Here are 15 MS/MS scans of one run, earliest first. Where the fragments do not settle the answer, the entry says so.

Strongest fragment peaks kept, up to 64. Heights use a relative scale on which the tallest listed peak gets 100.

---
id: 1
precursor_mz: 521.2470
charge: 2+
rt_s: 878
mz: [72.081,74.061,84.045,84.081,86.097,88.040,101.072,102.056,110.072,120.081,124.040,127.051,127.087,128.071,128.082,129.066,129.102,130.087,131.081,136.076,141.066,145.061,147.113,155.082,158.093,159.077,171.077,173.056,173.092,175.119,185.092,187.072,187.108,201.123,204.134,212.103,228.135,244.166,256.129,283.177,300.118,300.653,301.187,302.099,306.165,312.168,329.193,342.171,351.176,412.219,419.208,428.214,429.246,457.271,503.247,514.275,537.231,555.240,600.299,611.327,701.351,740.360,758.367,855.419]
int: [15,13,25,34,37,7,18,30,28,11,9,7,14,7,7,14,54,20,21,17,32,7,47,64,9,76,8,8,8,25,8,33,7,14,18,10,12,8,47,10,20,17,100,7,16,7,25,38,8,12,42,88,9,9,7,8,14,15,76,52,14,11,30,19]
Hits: {"GEPGTP(+15.99)GEPGK": "toss-up, 60%"}
What each peak is:
ion	m/z
y1	147.113
y2	204.134
y3	301.187
y6	600.299
y6²⁺	300.653
y7	701.351
y7²⁺	351.176
y8	758.367
y9	855.419
y9²⁺	428.214
b2	187.072
b6	555.240
y1-H2O	129.102
y1-NH3	130.087
y2-NH3	187.108
y3-H2O	283.177
y4-H2O	412.219
y7-H2O²⁺	342.171
y8-H2O	740.360
y9-H2O²⁺	419.208
b6-H2O	537.231
a2	159.077
a3	256.129
internal-PG-CO	127.087
internal-PG	155.082
internal-P(+15.99)G	171.077
internal-P(+15.99)GE	300.118
Imm-T	74.061
Imm-E-H2O	84.045
Imm-K-NH3	84.081
Imm-E	102.056

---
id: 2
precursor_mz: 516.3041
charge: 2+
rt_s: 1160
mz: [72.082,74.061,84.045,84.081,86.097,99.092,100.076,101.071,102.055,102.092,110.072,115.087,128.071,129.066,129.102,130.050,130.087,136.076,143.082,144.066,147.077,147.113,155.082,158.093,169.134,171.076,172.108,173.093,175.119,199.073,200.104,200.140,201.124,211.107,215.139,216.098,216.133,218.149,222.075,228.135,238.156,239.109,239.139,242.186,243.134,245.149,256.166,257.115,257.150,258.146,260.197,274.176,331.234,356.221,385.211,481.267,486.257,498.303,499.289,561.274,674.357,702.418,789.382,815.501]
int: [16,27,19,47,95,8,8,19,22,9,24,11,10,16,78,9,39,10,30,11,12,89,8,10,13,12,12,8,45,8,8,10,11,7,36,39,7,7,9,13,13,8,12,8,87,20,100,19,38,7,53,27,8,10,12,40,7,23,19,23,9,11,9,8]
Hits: {"TNINKEALK with an M+1 precursor": "very likely, 90%"}
Mods: none | Intensity explained: 38% | Species: Caenorhabditis elegans
What each peak is:
ion	m/z
y1	147.113
y2	260.197
y3	331.234
y6	702.418
y7	815.501
b2	216.098
y1-H2O	129.102
y1-NH3	130.087
y2-H2O	242.186
b2-NH3	199.073
a1	74.061
Imm-E-H2O	84.045
Imm-K-NH3	84.081
Imm-L/I	86.097
Imm-E	102.055

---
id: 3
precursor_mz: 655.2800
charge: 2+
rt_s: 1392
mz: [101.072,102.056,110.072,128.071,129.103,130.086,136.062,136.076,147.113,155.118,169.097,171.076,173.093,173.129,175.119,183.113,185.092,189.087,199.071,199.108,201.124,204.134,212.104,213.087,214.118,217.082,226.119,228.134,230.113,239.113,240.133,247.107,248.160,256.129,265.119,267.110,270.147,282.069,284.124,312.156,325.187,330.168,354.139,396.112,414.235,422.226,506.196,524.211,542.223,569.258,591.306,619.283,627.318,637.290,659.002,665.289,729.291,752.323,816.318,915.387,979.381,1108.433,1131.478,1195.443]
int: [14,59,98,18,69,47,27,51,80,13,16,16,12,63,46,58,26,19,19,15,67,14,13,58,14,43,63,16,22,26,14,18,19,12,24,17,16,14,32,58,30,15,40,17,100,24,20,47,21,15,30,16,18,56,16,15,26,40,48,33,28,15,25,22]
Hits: {"LSEYSC(+57.02)M(+15.99)SSTK with an M+1 precursor": "near certain, 99%"}
Mods: carbamidomethylation on C6 and oxidation on M7 | Intensity explained: 42% | Species: Caenorhabditis elegans
What each peak is:
ion	m/z
y1	147.113
y2	248.160
y4	422.226
y5	569.258
y6	729.291
y7	816.318
y8	979.381
y9	1108.433
y10	1195.443
b2	201.124
b3	330.168
y1-H2O	129.103
y1-NH3	130.086
y6-CH4SO	665.289
y7-CH4SO	752.323
y8-CH4SO	915.387
b2-H2O	183.113
b3-H2O	312.156
a2	173.129
Imm-E	102.056
Imm-Y	136.076

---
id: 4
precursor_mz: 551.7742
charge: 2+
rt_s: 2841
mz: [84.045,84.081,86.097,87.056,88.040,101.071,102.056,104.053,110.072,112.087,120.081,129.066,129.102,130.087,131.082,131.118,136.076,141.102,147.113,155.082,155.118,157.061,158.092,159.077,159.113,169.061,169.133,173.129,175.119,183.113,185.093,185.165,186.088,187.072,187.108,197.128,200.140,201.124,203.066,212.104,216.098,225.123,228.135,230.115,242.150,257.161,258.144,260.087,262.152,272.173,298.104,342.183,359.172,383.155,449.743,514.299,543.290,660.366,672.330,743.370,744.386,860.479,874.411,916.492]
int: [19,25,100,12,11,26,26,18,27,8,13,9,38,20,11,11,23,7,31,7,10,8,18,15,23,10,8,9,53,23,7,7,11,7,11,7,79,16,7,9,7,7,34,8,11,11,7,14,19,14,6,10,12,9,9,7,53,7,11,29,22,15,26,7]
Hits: {"NLMAEPSPSR with an M+1 precursor": "near certain, 99%"}
Mods: none | Intensity explained: 46% | Species: Caenorhabditis elegans
What each peak is:
ion	m/z
y1	175.119
y2	262.152
y5	543.290
y6	672.330
y7	743.370
y8	874.411
b2	228.135
b3	359.172
y1-NH3	158.092
a1	87.056
a2	200.140
internal-PS	185.093
Imm-E-H2O	84.045
Imm-L/I	86.097
Imm-E	102.056
Imm-M	104.053
Imm-R-NH3	112.087

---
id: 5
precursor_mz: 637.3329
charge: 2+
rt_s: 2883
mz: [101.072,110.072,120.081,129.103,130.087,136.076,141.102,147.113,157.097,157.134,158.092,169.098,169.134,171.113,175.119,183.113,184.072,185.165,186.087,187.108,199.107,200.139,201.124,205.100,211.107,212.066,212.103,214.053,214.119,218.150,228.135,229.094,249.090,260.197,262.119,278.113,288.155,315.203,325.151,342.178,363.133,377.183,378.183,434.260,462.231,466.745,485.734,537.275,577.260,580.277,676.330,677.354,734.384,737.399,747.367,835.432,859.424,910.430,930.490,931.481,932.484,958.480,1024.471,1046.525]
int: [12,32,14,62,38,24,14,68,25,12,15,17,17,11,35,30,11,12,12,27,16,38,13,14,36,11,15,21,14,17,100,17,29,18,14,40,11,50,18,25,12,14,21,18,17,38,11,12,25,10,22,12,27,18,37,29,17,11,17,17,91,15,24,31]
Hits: {"LNNPTGGWTK(+58.01)K": "likely, 75%"}
What each peak is:
ion	m/z
y1	147.113
y3	434.260
y6	734.384
y7	835.432
y8	932.484
y8²⁺	466.745
y9	1046.525
b2	228.135
b3	342.178
y1-H2O	129.103
y1-NH3	130.087
y2-H2O	315.203
b2-NH3	211.107
b3-NH3	325.151
b6-NH3	580.277
a2	200.139

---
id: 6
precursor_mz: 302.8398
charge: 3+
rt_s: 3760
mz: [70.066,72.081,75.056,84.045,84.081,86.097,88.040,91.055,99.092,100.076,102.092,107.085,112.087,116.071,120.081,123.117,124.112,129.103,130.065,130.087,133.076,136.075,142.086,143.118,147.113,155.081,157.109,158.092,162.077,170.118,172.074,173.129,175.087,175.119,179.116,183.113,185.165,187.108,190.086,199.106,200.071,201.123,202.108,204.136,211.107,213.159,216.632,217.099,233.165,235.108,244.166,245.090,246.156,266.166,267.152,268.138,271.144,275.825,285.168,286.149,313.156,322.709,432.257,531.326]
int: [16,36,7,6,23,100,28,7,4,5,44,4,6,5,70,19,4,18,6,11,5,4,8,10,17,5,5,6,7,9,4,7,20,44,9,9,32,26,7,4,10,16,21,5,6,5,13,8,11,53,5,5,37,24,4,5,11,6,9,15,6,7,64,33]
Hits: {"DFLVK(+58.01)AR": "likely, 75%"}
What each peak is:
ion	m/z
y1	175.119
y2	246.156
y3	432.257
y3²⁺	216.632
y4	531.326
y4²⁺	266.166
y5²⁺	322.709
y1-H2O	157.109
y1-NH3	158.092
b2-H2O	245.090
a1	88.040
a2	235.108
internal-LV-CO	185.165
internal-LV	213.159
Imm-V	72.081
Imm-L/I	86.097
Imm-R-NH3	112.087
Imm-F	120.081

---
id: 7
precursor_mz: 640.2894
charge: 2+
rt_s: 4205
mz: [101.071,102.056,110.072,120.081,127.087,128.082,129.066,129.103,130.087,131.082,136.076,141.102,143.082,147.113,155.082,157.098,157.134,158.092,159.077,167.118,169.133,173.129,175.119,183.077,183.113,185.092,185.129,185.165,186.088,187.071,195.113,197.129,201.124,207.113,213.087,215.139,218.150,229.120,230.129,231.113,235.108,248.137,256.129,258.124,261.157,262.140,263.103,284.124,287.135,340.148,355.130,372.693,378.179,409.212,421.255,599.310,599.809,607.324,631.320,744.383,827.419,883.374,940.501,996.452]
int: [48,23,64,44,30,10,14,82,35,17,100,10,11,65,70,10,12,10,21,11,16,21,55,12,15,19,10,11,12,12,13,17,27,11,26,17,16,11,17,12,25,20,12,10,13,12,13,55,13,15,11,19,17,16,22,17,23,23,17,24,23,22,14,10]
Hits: {"(+26.02)-AGELTEEDFDK": "very likely, 85%"}
Mods: an acetaldehyde adduct on the N-terminus | Intensity explained: 32% | Species: Caenorhabditis elegans
What each peak is:
ion	m/z
y1	147.113
y2	262.140
y3	409.212
y7	883.374
y8	996.452
b2	155.082
b3	284.124
y1-H2O	129.103
y1-NH3	130.087
a2	127.087
a3	256.129
Imm-E	102.056
Imm-F	120.081

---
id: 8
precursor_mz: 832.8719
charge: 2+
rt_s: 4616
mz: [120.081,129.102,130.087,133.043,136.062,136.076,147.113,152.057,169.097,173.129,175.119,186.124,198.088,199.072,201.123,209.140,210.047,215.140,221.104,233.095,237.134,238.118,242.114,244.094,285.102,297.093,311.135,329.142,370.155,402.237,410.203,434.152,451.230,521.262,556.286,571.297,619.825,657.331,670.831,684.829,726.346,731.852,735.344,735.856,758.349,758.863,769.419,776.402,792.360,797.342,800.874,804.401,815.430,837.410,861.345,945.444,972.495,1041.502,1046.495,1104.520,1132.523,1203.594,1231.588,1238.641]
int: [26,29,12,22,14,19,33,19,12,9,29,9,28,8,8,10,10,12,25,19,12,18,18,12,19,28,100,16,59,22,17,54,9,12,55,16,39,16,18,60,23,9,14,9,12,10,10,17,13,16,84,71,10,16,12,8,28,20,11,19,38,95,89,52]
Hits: {"RANVDTFPAC(+57.02)VHM(+15.99)M": "near certain, 99%"}
Mods: carbamidomethylation on C10 and oxidation on M13 | Intensity explained: 51% | Species: Caenorhabditis elegans
What each peak is:
ion	m/z
y2	297.093
y3	434.152
y7	861.345
b5	556.286
b6	657.331
b7	804.401
b8²⁺	451.230
b9	972.495
b10	1132.523
b11	1231.588
b12²⁺	684.829
b13²⁺	758.349
y2-CH4SO	233.095
y3-CH4SO	370.155
y7-CH4SO	797.342
a7	776.402
a10	1104.520
a11	1203.594
precursor-CH4SO²⁺	800.874
Imm-F	120.081
Imm-C(cam)	133.043

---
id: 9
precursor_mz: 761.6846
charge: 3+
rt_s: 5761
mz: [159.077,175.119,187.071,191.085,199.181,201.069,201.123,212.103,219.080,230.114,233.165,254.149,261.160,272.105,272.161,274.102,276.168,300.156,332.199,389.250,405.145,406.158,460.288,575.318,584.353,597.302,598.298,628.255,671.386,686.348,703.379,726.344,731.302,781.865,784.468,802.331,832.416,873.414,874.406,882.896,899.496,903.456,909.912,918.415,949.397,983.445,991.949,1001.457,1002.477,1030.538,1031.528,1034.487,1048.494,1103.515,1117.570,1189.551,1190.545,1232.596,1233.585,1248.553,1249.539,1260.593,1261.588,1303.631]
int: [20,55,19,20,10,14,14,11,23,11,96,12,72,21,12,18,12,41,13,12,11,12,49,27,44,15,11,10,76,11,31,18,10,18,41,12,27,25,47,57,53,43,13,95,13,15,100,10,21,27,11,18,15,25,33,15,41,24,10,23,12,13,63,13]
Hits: {"ADIFASDRENEMAEQDALTR with an M+1 precursor": "near certain, 99%"}
Mods: none | Intensity explained: 50% | Species: Caenorhabditis elegans
What each peak is:
ion	m/z
y1	175.119
y2	276.168
y3	389.250
y4	460.288
y5	575.318
y6	703.379
y7	832.416
y8	903.456
y9	1034.487
y13²⁺	781.865
y15²⁺	882.896
y16²⁺	918.415
y17²⁺	991.949
y18²⁺	1048.494
b2	187.071
b3	300.156
b11	1248.553
y6-NH3	686.348
a2	159.077
a3	272.161
internal-IF-CO	233.165
internal-IF	261.160
internal-ASD	274.102
internal-IFA	332.199

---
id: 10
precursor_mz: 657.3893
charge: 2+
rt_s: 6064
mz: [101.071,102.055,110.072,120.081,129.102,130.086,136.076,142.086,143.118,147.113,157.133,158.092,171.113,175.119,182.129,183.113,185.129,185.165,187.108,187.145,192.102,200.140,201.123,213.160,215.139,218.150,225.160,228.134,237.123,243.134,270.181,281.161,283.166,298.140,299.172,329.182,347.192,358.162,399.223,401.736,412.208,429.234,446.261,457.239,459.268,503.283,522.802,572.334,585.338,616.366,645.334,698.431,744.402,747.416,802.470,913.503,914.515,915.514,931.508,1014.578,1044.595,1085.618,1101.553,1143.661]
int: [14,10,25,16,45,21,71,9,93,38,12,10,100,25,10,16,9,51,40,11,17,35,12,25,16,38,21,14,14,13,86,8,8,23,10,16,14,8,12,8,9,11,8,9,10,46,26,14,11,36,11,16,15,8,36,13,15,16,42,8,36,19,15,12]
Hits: {"GIVLEK(+58.01)IGVEAK": "likely, 75%"}
What each peak is:
ion	m/z
y1	147.113
y2	218.150
y3	347.192
y4	446.261
y5	503.283
y6	616.366
y7	802.470
y7²⁺	401.736
y8	931.508
y9	1044.595
y9²⁺	522.802
y10	1143.661
y10²⁺	572.334
b2	171.113
b3	270.181
y1-H2O	129.102
y1-NH3	130.086
y2-H2O	200.140
y2-NH3	201.123
y3-H2O	329.182
y4-NH3	429.234
y8-H2O	913.503
a2	143.118
internal-IV-CO	185.165
internal-IV	213.160
internal-LE-CO	215.139
internal-LE	243.134
internal-IGVE	399.223
Imm-E	102.055

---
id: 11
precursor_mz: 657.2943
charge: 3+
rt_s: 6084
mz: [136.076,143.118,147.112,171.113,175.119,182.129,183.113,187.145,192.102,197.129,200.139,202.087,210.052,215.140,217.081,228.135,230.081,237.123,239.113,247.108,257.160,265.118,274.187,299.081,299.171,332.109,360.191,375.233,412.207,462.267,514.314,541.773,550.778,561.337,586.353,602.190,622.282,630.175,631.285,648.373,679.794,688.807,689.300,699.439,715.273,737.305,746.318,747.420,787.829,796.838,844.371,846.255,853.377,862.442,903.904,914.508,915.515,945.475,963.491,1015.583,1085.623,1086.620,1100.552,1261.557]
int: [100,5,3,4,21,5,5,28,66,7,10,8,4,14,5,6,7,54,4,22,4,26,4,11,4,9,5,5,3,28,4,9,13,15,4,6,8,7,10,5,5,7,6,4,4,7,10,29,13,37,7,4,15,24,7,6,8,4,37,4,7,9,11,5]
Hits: not identified

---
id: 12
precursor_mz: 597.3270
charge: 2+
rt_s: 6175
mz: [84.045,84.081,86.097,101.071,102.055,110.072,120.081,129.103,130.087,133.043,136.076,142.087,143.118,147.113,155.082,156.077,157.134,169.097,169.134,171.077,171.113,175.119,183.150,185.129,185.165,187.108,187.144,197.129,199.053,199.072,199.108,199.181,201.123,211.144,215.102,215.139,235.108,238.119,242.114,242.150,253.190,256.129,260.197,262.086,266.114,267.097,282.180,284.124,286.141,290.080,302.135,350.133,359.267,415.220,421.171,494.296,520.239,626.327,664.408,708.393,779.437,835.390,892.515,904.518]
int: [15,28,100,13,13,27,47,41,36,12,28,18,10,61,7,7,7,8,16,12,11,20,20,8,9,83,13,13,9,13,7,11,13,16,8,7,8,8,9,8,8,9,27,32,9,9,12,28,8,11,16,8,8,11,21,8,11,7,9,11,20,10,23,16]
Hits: {"DK(+58.01)LDSFAVIK": "likely, 75%"}
What each peak is:
ion	m/z
y1	147.113
y2	260.197
y3	359.267
y6	664.408
y7	779.437
y8	892.515
b2	302.135
b3	415.220
b7	835.390
y1-H2O	129.103
y1-NH3	130.087
b2-H2O	284.124
internal-DSF	350.133
internal-DSFA	421.171
Imm-K-NH3	84.081
Imm-L/I	86.097
Imm-F	120.081

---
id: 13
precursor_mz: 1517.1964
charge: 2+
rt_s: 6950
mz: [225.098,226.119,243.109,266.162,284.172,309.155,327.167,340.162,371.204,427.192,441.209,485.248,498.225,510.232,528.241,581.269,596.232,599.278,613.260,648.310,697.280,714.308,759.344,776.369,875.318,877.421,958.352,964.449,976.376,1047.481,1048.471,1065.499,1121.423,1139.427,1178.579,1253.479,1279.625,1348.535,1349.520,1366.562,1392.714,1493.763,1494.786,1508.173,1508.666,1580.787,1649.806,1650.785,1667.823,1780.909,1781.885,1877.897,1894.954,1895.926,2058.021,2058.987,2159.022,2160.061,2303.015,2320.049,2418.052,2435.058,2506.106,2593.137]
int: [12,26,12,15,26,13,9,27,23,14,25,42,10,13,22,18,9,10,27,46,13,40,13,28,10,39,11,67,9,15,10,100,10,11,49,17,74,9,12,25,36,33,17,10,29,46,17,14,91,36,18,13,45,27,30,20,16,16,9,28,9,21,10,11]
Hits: unassigned

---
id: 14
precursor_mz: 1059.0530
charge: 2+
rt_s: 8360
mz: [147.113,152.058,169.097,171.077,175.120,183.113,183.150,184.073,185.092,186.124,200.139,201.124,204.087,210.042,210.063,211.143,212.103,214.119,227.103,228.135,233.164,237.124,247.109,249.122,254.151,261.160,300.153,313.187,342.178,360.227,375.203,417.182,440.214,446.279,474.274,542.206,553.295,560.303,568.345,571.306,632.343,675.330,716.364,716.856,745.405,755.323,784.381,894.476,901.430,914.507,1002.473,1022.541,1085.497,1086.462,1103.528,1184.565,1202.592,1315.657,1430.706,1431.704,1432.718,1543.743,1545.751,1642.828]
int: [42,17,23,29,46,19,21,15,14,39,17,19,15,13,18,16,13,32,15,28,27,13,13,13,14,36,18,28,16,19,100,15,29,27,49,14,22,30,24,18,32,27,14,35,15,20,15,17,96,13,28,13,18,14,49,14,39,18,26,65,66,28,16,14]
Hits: {"FINVVNNLVTTPEDAENVK with an M+1 precursor": "near certain, 99%"}
Mods: none | Intensity explained: 45% | Species: Caenorhabditis elegans
What each peak is:
ion	m/z
y1	147.113
y3	360.227
y5	560.303
y6	675.330
y8	901.430
y9	1002.473
y10	1103.528
y11	1202.592
y12	1315.657
y14	1543.743
y15	1642.828
b2	261.160
b3	375.203
b4	474.274
b8	914.507
y10-H2O	1085.497
y11-H2O	1184.565
a2	233.164
a4	446.279
internal-TTP	300.153
internal-NVV	313.187
internal-NNL	342.178
internal-PEDAE	542.206

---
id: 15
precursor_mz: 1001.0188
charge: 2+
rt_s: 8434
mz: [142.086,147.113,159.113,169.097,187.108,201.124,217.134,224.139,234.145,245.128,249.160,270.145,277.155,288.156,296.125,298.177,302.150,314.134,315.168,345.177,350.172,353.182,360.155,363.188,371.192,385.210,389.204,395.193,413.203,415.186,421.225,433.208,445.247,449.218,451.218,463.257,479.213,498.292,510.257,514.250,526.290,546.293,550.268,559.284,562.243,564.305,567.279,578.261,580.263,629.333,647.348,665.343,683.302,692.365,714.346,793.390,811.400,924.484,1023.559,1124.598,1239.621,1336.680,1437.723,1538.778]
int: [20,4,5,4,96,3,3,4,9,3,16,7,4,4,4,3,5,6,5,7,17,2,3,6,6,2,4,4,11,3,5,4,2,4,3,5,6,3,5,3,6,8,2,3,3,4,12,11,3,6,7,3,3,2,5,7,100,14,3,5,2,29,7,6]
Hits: {"LYK(+58.01)TTPDTVIPFGFESK": "likely, 75%"}
What each peak is:
ion	m/z
y1	147.113
y2	234.145
y3	363.188
y4	510.257
y5	567.279
y6	714.346
y7	811.400
y8	924.484
y9	1023.559
y10	1124.598
y11	1239.621
y12	1336.680
y13	1437.723
y14	1538.778
b2	277.155
b3	463.257
b4	564.305
y3-H2O	345.177
y7-H2O	793.390
b3-H2O	445.247
b4-H2O	546.293
a2	249.160
internal-TV	201.124
internal-PF-CO	217.134
internal-PF	245.128
internal-K(+58.01)T-H2O	270.145
internal-K(+58.01)T	288.156
internal-TPD-H2O	296.125
internal-PFG	302.150
internal-TPD	314.134
internal-YK(+58.01)	350.172
internal-K(+58.01)TT-H2O	371.192
internal-K(+58.01)TT	389.204
internal-PDTV	413.203
internal-YK(+58.01)T-H2O	433.208
internal-PFGF	449.218
internal-YK(+58.01)T	451.218
internal-PDTVI	526.290
internal-PFGFE	578.261

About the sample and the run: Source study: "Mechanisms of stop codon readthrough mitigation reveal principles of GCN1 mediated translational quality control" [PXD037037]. Species in the dataset: Caenorhabditis elegans and Homo sapiens. Digestion was done with trypsin. MS instrument: Q Exactive HF | fragmentation: HCD.